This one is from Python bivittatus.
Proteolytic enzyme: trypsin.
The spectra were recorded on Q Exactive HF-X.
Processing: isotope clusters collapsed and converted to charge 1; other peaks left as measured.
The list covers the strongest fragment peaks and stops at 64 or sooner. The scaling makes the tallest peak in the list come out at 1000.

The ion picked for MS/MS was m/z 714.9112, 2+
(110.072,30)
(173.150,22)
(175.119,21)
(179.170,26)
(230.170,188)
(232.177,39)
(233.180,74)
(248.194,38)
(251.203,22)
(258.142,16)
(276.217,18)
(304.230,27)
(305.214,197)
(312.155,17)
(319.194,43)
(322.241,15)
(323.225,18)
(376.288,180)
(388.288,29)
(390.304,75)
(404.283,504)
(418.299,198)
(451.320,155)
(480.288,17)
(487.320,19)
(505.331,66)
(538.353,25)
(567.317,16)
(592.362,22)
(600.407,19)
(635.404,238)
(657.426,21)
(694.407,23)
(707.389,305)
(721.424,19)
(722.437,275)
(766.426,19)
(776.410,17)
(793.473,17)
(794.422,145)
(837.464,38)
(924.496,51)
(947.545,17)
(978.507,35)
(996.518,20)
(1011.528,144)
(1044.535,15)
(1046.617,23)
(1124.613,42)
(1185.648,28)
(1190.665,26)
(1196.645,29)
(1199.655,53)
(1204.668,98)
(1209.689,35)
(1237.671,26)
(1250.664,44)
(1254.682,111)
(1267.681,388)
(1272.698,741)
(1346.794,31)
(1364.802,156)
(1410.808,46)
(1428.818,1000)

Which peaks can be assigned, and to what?
305.214 cleaved tag, 390.304 a1, 418.299 b1, 451.320 y1, 487.320 b2-H2O, 505.331 b2, 538.353 y2, 592.362 b3, 635.404 y3, 707.389 b4, 722.437 y4, 766.426 a5, 776.410 b5-H2O, 794.422 b5, 837.464 y5, 924.496 y6, 978.507 b7, 1011.528 y7, 1428.818 parent

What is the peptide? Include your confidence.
{"[+304.2071]-LSSDSPSK[+304.2071]": "99%"}

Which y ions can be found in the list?
y1, y2, y3, y4, y5, y6 and y7.

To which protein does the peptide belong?
Translin-associated protein X (TSNAX, A0A9F3QSD2), residues 164 to 171.